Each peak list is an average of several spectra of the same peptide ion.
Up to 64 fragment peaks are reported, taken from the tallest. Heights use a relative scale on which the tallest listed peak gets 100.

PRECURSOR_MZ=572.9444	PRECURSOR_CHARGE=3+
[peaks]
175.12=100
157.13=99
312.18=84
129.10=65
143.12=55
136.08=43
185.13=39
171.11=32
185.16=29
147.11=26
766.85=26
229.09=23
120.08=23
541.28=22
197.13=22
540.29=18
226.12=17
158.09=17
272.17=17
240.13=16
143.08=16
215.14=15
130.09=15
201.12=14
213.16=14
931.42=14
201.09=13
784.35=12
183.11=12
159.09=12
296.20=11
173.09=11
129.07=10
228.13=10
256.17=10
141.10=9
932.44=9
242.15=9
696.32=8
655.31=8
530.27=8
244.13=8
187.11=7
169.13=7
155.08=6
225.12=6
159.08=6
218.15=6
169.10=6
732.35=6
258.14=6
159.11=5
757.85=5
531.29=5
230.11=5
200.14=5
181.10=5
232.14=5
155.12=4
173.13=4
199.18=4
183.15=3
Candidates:
1. AIAAESDKFEDLDHR, firm
Molecular formula: C73H113N21O27
Monoisotopic mass: 1715.8115 Da
Bonds covered: 9 of 14
Stretches of unproven order: A1-I2, A4-D7, L12-D13
Peak labels:
mz,ion
175.12,y1
157.13,a2
312.18,y2
185.13,b2
766.85,y13^2
120.08,imm F
540.29,y4
158.09,y1-NH3
143.08,int AA
931.42,y7
201.09,int AE
784.35,y6
173.09,int AE-CO
256.17,b3
932.44,y7 M+1
655.31,y5
530.27,y8^2
244.13,int DK
757.85,y13-H2O^2

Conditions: The sample was taken from Escherichia coli. Fragmentation: HCD.